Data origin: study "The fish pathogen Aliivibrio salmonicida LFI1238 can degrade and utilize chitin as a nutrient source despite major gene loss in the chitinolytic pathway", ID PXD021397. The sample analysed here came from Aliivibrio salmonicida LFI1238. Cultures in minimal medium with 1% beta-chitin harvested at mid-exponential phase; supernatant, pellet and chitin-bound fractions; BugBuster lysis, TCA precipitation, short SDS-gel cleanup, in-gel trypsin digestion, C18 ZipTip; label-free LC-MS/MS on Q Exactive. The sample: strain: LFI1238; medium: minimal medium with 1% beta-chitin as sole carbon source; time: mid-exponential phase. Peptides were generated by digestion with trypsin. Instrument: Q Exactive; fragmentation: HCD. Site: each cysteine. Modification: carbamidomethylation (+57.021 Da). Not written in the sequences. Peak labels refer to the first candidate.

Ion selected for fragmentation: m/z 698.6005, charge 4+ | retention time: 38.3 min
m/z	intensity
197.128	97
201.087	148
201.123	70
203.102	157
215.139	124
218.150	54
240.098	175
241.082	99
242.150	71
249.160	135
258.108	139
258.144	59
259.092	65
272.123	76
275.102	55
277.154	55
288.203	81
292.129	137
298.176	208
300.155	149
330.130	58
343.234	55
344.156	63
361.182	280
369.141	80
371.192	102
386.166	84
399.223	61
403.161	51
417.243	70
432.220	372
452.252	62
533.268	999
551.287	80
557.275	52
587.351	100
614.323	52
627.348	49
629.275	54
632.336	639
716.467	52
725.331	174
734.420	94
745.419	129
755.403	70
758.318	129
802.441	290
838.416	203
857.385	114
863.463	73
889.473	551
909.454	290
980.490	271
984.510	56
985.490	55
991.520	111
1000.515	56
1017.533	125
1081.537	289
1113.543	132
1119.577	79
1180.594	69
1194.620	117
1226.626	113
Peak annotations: 361.182 y3 +GER, 432.220 y4 +A, 533.268 y5 +T, 632.336 y6 +V, 745.419 y7 +L, 802.441 y8 +G, 889.473 y9 +S, 1017.533 y10 +Q, 1180.594 y11 +Y, 300.155 b3 +VAE, 371.192 b4 +A, 629.275 b6 +EE, 758.318 b7 +E, 857.385 b8 +V, 985.490 b9 +K, 1113.543 b10 +Q, 557.275 b10^2, 1226.626 b11 +I, 344.156 y3-17, 614.323 y6-18, 201.087 int. AE, 201.123 int. VT, 240.098 int. QE-18, 241.082 int. EE-18, 242.150 int. QI, 258.108 int. QE, 258.144 int. SGL, 259.092 int. EE, 272.123 int. AEA, 292.129 int. QY, 330.130 int. EAE, 386.166 int. QEQ
Suggested sequence: VAEAEEEVKQIQEQYQSGLVTAGER
Chance of being right: 99%
Competing matches: none close
PTMs: none
Elemental formula: C118H191N33O45
Calculated monoisotopic mass: 2790.3672 Da
Mass error: +2.0 ppm
Share of listed intensity explained: 62%
Bond coverage: 17 of 24
Protein's organism: Aliivibrio salmonicida
Precursor neutral mass: 2790.373 Da